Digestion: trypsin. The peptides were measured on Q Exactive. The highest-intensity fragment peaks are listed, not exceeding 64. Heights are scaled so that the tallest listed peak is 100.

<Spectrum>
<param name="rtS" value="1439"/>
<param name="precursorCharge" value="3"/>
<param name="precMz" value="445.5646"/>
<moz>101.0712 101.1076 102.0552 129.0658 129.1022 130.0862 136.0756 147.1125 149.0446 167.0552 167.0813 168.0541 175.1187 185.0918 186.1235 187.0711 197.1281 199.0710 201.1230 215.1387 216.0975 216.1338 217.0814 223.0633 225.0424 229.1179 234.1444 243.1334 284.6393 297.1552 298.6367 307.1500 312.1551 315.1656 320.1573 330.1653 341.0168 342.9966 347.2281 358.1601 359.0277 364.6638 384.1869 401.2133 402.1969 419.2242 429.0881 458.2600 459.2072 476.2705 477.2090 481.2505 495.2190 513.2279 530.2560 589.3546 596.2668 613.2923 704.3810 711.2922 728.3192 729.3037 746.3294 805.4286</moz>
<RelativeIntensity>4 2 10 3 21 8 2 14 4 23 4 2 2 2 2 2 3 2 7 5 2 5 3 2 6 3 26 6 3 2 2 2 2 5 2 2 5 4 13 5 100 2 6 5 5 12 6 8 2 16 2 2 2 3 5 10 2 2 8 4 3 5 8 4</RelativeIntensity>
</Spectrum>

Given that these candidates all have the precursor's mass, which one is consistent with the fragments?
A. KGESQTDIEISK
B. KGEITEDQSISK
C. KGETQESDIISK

Answer: A (KGESQTDIEISK). Matched b and y fragment ions: 12 for A, 5 for B and 5 for C.

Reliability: 99%
Ions assigned: {"y1+": 147.1125, "y2+": 234.1444, "y3+": 347.2281, "y4+": 476.2705, "y5+": 589.3546, "y6+": 704.3810, "y7+": 805.4286, "b2+": 186.1235, "b3+": 315.1656, "b4+": 402.1969, "b5+": 530.2560, "b7+": 746.3294, "y1-H2O+": 129.1022, "y1-NH3+": 130.0862, "y2-H2O+": 216.1338, "y4-H2O+": 458.2600, "b3-H2O+": 297.1552, "b4-H2O+": 384.1869, "b5-NH3+": 513.2279, "b6-H2O+": 613.2923, "b6-H2O++": 307.1500, "b7-H2O+": 728.3192, "b7-NH3+": 729.3037, "b7-H2O++": 364.6638, "a1+": 101.1076, "int(TDI-H2O)": 312.1551, "int(TDI)": 330.1653, "int(DIE)": 358.1601, "int(TDIE)": 459.2072, "Q immonium": 101.0712, "E immonium": 102.0552}